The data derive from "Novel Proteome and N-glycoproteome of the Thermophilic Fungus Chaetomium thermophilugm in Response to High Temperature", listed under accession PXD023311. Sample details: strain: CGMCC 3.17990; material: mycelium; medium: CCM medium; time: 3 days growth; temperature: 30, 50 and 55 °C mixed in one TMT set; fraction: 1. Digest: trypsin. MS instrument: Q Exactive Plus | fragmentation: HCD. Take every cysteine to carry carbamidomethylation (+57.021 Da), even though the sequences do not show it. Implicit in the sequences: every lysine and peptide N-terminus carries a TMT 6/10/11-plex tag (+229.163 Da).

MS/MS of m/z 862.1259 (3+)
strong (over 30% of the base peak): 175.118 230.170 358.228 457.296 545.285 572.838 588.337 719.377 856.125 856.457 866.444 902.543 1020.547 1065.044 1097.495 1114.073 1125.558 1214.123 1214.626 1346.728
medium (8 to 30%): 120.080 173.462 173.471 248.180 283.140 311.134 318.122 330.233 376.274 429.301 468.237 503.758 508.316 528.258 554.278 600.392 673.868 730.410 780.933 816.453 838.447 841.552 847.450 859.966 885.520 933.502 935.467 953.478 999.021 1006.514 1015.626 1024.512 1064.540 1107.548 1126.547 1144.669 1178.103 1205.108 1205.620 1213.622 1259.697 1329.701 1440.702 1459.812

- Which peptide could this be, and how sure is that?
  #1 QVMMFSATLSDEIKPICR	high

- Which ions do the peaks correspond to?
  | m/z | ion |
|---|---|
| 572.838 | y7^2 |
| 545.285 | y4 |
| 230.170 | intact tag |
| 719.377 | b4 |
| 358.228 | b1 |
| 856.457 | p-NH3^3 |
| 1020.547 | b14^2 |
| 588.337 | b3 |
| 457.296 | b2 |
| 1346.728 | y9 |
| 1065.044 | y16^2 isotope |
| 866.444 | b5 |
| 175.118 | y1 |
| 1114.073 | y17^2 |
| 902.543 | y5 |
| 1125.558 | b8 |
| 856.125 | p-H2O^3 |
| 1064.540 | y16^2 |
| 933.502 | y14^2 |
| 953.478 | b6 |
| 1024.512 | b7 |
| 508.316 | y6^2 |
| 1144.669 | y7 |
| 1440.702 | b11 |
| 999.021 | y15^2 |
| 120.080 | immonium F |
| 330.233 | a1 |
| 1259.697 | y8 |
| 1205.620 | b17^2 |
| 859.966 | y13^2 |
| 1015.626 | y6 |
| 935.467 | b6-H2O |
| 673.868 | y9^2 |
| 730.410 | y10^2 |
| 885.520 | y5-NH3 |
| 780.933 | y11^2 |
| 838.447 | a5 |
| 318.122 | y2-NH3 |
| 528.258 | y4-NH3 |
| 1459.812 | y10 |
| 816.453 | y12^2 |
| 429.301 | a2 |
| 600.392 | internal EIK |
| 1107.548 | b8-H2O |
| 1329.701 | y9-NH3 |

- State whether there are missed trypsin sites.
  Missed sites: 0.

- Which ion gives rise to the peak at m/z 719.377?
  For m/z 719.377, the assignment is b4: the first 4 residues (QVMM), charge 1+.

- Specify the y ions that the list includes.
  y1, y4, y5, y6, y7, y8, y9, y10, y11, y12, y13, y14, y15, y16 and y17.